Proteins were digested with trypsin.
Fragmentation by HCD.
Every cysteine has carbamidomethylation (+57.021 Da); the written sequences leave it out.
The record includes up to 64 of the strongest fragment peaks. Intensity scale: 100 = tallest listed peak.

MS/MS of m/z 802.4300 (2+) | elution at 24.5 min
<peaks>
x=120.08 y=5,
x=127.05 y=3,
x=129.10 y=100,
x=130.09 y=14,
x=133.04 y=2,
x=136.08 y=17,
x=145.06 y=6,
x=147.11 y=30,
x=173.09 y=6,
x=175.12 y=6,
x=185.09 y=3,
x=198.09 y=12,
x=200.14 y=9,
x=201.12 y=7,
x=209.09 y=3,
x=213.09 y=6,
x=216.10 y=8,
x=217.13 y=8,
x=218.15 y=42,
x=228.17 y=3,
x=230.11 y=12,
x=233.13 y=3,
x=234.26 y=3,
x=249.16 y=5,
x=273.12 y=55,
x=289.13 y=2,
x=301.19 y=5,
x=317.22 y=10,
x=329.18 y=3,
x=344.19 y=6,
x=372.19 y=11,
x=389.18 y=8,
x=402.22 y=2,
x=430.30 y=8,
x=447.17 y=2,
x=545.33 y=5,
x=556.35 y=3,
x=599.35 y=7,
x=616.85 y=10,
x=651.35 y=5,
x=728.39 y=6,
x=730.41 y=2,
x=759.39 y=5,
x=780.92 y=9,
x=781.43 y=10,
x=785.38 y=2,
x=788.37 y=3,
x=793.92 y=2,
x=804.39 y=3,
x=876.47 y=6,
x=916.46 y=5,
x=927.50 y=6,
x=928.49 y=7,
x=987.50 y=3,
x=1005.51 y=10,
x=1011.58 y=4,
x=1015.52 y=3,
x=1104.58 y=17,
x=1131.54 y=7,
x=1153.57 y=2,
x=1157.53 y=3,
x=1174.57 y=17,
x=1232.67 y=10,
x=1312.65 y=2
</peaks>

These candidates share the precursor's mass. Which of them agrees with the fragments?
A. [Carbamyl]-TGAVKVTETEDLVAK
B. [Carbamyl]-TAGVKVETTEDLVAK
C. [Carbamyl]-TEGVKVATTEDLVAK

B
The b and y ions that match come to 15 for A, 18 for B and 10 for C.

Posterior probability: 99%
Annotated peaks:
m/z 129.10: y1-H2O
m/z 130.09: y1-NH3
m/z 145.06: b1
m/z 147.11: y1
m/z 198.09: b2-H2O
m/z 200.14: y2-H2O
m/z 201.12: y2-NH3
m/z 216.10: b2
m/z 218.15: y2
m/z 228.17: internal VK
m/z 273.12: b3
m/z 317.22: y3
m/z 344.19: a4
m/z 372.19: b4
m/z 430.30: y4
m/z 447.17: internal TTED
m/z 545.33: y5
m/z 599.35: b6
m/z 616.85: y11 2+
m/z 728.39: b7
m/z 730.41: y14 2+
m/z 793.92: precursor-NH3 2+
m/z 876.47: y8
m/z 987.50: y9-H2O
m/z 1005.51: y9
m/z 1104.58: y10
m/z 1157.53: b11-NH3
m/z 1174.57: b11
m/z 1232.67: y11